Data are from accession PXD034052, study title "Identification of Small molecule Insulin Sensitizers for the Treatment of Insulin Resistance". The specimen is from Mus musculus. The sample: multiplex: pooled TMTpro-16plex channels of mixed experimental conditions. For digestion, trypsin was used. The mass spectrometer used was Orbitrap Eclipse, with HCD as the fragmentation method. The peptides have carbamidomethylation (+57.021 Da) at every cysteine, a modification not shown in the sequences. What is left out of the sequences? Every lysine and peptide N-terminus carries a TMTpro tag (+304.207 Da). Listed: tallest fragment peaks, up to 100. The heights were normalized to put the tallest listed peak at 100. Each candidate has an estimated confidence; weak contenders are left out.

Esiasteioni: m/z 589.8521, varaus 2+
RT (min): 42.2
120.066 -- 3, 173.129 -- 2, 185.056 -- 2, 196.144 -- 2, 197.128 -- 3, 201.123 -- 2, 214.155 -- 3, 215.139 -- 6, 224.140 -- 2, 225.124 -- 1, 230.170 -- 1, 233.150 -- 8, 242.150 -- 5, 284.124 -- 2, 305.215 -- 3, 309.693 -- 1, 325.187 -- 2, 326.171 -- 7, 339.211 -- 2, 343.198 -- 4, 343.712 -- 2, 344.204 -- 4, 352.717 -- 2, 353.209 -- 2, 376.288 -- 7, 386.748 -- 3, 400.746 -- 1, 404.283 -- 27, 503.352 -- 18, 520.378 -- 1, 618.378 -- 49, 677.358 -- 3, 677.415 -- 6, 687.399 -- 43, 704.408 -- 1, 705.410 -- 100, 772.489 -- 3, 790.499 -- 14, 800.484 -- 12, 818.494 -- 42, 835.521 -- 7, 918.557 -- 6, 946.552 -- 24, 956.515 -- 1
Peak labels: y1 (120.07), int(SL-CO) (173.13), int(SL) (201.12), int(LQ-CO) (214.16), y2-H2O (215.14), y2 (233.15), int(LQ) (242.15), whole tag (305.22), y3-H2O (343.20), a1 (376.29), b1 (404.28), b2 (503.35), b3 (618.38), a4 (677.42), b4-H2O (687.40), b4 (705.41), a5 (790.50), b5-H2O (800.48), b5 (818.49), a6 (918.56), b6 (946.55)
Best candidate: VVDSLQLT
Estimated confidence: 0.99
PTMs: only the fixed ones
Chemical formula: C46[13C]7H92N10[15N]2O17
Intensity explained: 87%
Cleavages seen: 7 of 7
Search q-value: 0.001
Taxon: Mus musculus
Measured neutral mass: 1177.690 Da
Termini: one end was not made by the enzyme
Order not fixed by the main ion series: none